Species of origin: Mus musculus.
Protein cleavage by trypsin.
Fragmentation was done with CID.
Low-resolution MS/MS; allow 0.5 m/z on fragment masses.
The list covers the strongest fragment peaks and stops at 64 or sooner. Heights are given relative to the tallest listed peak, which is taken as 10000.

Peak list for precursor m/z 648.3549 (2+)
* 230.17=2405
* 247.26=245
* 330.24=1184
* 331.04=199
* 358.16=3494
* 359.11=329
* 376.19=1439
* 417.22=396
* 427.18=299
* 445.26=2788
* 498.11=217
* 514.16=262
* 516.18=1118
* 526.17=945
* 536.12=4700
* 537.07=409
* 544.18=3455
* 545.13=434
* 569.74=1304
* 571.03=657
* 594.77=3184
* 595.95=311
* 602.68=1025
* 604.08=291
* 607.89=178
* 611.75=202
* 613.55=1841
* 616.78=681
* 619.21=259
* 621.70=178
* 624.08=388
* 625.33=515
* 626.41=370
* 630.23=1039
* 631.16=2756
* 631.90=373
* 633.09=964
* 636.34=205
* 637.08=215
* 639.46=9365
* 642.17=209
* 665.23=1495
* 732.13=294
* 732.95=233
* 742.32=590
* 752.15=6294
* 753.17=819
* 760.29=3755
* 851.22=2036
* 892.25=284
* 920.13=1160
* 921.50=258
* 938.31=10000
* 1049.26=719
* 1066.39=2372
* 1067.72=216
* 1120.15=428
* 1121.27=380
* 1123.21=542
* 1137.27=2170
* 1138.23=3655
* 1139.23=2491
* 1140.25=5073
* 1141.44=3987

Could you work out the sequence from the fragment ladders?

The precursor ion at m/z 648.3549 carries charge 2+, so its neutral mass is 1294.695 Da.

From the C-terminus, the y series, with water plus one proton (19.018) as its origin:
y1 376.19: +357.17 = K(+229.16)
y2 536.12: +159.93 = C(+57.02)
y3 665.23: +129.11 = E
y4 752.15: +86.92 = S
y5 851.22: +99.07 = V
y6 938.31: +87.09 = S
Gap between the last y ion and the whole peptide (MH+): 357.39 = Q with the terminal +229.16

b series (read from the N-terminus; start 1.007, a proton):
b1 358.16: +357.15 = Q with the terminal +229.16
b2 445.26: +87.10 = S
b3 544.18: +98.92 = V
b4 631.16: +86.98 = S
b5 760.29: +129.13 = E
b6 920.13: +159.84 = C(+57.02)
Spacing between the final b ion and MH+ minus water: 357.56 = K(+229.16)

The assignment is (+229.16)-QSVSEC(+57.02)K(+229.16), and calculation gives its mass as 1294.696 Da.

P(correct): 99%
Peak assignments:
- y6, 938.31
- prec-H2O 2+, 639.46
- y4, 752.15
- y2, 536.12
- b5, 760.29
- b1, 358.16
- b3, 544.18
- b2, 445.26
- b4, 631.16
- y5, 851.22
- y3, 665.23
- y1, 376.19
- a1, 330.24
- b6, 920.13
- a3, 516.18
- b3-H2O, 526.17
- y4 iso1, 753.17
- b5-H2O, 742.32
- b3 iso1, 545.13
- y2 iso1, 537.07
- b2-H2O, 427.18
- a6, 892.25